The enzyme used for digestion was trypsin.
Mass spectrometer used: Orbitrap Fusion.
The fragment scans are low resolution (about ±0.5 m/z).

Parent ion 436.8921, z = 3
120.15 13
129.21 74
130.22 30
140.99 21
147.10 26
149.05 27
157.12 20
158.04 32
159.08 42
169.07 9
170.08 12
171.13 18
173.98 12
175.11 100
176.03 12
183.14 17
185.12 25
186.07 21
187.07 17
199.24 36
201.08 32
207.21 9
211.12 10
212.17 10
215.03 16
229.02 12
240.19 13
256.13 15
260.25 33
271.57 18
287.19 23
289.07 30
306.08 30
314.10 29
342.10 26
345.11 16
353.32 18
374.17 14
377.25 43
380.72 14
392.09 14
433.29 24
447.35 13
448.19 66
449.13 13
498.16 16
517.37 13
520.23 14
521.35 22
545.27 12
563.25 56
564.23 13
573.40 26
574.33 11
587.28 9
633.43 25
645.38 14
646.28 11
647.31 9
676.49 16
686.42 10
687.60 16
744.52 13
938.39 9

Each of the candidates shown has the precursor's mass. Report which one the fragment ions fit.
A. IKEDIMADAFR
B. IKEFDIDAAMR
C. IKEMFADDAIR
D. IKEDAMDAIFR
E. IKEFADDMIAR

B, namely IKEFDIDAAMR.

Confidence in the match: almost certain
Identified fragments:
120.15 → immonium F
157.12 → y(1)-H2O
158.04 → y(1)-NH3
175.11 → y(1)
306.08 → y(2)
374.17 → b(6)^2
377.25 → y(3)
448.19 → y(4)
449.13 → y(4) isotope
563.25 → y(5)
564.23 → y(5) isotope
676.49 → y(6)
938.39 → y(8)